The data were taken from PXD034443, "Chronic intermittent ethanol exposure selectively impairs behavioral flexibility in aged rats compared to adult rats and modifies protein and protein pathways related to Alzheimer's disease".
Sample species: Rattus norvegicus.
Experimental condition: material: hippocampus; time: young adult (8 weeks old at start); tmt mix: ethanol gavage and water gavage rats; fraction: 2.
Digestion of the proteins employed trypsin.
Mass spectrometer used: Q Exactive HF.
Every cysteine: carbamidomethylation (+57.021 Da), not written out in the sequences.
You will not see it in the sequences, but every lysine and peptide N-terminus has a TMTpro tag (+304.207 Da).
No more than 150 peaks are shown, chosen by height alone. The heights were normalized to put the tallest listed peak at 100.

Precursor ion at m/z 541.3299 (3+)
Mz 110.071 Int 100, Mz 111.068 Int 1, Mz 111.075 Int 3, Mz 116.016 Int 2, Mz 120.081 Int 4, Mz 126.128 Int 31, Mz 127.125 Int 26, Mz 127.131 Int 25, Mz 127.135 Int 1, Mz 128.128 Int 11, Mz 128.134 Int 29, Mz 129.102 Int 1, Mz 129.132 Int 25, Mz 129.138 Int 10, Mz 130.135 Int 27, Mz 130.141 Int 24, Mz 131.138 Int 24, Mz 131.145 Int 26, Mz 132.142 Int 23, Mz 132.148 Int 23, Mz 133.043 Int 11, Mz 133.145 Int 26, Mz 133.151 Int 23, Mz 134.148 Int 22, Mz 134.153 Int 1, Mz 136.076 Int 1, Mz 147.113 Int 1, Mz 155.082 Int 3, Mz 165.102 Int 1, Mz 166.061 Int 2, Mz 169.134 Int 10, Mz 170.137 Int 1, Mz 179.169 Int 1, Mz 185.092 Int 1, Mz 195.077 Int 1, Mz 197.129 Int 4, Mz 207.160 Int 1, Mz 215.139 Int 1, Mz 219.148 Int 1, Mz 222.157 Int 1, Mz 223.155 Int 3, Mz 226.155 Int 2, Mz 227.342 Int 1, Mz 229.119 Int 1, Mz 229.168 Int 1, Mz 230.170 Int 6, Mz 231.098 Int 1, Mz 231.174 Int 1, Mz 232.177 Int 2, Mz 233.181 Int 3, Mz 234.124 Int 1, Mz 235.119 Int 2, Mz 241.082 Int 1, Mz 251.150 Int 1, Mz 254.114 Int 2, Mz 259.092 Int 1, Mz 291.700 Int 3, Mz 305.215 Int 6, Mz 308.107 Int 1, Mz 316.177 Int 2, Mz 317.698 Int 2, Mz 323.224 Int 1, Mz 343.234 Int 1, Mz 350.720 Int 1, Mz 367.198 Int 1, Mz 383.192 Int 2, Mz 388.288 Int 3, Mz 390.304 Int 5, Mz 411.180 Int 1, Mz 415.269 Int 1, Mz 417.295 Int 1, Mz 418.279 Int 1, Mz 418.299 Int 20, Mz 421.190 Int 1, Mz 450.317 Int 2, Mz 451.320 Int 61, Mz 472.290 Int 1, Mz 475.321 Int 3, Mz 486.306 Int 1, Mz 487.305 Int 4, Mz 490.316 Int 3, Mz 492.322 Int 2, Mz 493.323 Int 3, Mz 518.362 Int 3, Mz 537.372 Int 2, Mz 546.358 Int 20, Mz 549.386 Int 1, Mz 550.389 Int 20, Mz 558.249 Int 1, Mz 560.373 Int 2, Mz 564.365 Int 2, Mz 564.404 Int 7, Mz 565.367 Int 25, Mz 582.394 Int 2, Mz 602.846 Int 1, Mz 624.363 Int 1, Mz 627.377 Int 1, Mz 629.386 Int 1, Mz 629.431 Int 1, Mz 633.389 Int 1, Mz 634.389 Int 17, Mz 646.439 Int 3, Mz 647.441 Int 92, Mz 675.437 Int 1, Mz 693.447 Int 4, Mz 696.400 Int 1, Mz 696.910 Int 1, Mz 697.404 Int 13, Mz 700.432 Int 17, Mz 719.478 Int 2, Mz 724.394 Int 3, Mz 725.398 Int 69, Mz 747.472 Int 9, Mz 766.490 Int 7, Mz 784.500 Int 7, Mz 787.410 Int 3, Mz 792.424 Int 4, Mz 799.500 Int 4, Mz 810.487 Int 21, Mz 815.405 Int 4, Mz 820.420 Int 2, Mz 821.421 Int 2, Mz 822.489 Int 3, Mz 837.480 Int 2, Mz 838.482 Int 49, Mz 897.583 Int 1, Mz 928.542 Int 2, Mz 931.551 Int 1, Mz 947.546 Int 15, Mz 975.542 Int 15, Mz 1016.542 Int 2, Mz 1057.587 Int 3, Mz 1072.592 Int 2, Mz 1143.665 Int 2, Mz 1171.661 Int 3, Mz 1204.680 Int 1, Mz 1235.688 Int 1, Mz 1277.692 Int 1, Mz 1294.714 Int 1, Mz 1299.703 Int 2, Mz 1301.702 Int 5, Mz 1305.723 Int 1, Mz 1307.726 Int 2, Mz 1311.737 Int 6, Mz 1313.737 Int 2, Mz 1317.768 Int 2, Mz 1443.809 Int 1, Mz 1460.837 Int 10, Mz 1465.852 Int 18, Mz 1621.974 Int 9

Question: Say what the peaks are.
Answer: {"110.071": "immonium H", "647.441": "y3", "725.398": "b3", "451.320": "y1", "838.482": "b4", "126.128": "tag reporter", "128.134": "tag reporter", "130.135": "tag reporter", "127.125": "tag reporter", "131.145": "tag reporter", "133.145": "tag reporter", "127.131": "tag reporter", "129.132": "tag reporter", "565.367": "b2", "131.138": "tag reporter", "130.141": "tag reporter", "132.142": "tag reporter", "133.151": "tag reporter", "132.148": "tag reporter", "134.148": "tag reporter", "810.487": "a4", "550.389": "y2", "418.299": "b1", "947.546": "a5", "975.542": "b5", "697.404": "a3", "128.128": "tag reporter", "133.043": "immonium C(cam)", "129.138": "tag reporter", "169.134": "internal-PV-28", "1621.974": "p", "784.500": "y4", "766.490": "y4-18", "305.215": "intact tag", "390.304": "a1", "120.081": "immonium F", "197.129": "internal-PV", "223.155": "internal-LH-28", "1171.661": "b7", "111.075": "immonium H M+1", "235.119": "internal-HP", "1143.665": "a7", "537.372": "a2", "1072.592": "b6", "251.150": "internal-LH", "411.180": "internal-CLH", "558.249": "internal-FCLH", "308.107": "internal-FC", "602.846": "y7^2", "421.190": "internal-FCL", "897.583": "y5", "629.431": "y3-18", "127.135": "tag reporter", "170.137": "internal-PV-28 M+1", "134.153": "tag reporter", "1204.680": "y7"}

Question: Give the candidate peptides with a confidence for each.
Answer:
* LFCLHPVK (confidence 0.99)

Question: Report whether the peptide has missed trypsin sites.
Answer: It has none.